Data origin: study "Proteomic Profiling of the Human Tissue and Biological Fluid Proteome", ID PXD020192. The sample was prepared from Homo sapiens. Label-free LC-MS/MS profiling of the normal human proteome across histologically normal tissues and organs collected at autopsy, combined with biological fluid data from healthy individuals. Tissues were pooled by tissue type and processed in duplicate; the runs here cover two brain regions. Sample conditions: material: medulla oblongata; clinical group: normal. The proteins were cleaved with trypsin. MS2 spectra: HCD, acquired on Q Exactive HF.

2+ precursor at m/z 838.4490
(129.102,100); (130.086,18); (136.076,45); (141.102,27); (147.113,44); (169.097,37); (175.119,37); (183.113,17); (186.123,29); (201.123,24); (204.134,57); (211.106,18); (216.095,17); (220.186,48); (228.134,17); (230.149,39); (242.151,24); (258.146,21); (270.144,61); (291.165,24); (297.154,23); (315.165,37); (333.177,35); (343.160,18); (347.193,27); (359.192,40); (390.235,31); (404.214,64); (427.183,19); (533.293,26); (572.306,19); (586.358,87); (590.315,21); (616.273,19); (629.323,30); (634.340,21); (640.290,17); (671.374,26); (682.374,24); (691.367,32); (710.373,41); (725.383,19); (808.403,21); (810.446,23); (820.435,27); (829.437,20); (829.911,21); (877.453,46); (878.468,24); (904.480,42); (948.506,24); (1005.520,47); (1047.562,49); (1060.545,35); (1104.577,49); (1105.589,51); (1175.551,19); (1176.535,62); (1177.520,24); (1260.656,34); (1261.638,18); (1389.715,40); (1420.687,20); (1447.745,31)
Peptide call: TKENVVQSVTSVAE(cam)K
Confidence: 0.75
Other possibilities: anything else (0.25)
Neutral mass: 1674.883 Da
Identified fragments:
| m/z | ion |
|---|---|
| 129.102 | y1-H2O |
| 130.086 | y1-NH3 |
| 147.113 | y1 |
| 230.149 | b2 |
| 258.146 | int. SVA |
| 315.165 | y2-H2O |
| 333.177 | y2 |
| 343.160 | int. ENV |
| 359.192 | b3 |
| 404.214 | y3 |
| 572.306 | b5 |
| 590.315 | y5 |
| 671.374 | b6 |
| 691.367 | y6 |
| 829.437 | precursor-H2O 2+ |
| 877.453 | y8 |
| 1005.520 | y9 |
| 1104.577 | y10 |
| 1105.589 | y10 13C |